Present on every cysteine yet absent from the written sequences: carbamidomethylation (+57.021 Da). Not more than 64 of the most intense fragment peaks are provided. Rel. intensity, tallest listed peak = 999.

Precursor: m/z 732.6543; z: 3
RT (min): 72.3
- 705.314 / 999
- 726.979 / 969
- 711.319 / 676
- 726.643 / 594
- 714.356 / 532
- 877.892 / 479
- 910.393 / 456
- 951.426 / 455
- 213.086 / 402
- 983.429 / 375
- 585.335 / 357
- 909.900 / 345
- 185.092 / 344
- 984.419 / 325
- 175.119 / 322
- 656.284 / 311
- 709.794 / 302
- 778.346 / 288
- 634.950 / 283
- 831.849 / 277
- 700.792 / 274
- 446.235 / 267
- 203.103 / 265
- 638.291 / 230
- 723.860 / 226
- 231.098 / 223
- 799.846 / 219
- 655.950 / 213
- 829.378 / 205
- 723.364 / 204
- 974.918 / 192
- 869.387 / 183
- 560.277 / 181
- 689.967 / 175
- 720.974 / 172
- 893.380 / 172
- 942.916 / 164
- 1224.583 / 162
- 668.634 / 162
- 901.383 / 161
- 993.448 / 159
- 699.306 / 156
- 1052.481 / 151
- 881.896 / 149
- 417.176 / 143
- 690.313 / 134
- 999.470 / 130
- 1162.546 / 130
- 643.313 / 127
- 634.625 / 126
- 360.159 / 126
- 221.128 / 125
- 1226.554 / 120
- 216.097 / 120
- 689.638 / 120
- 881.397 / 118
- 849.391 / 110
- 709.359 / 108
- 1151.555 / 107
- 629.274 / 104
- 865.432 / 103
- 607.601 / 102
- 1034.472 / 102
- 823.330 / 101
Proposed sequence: unknown
Neutral mass: 2194.941 Da

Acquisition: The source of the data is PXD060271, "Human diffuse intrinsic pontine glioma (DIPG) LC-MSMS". Sampled organism(s): Homo sapiens. The proteins underwent trypsin digestion. Fragment spectra were generated by HCD and measured on Q Exactive HF.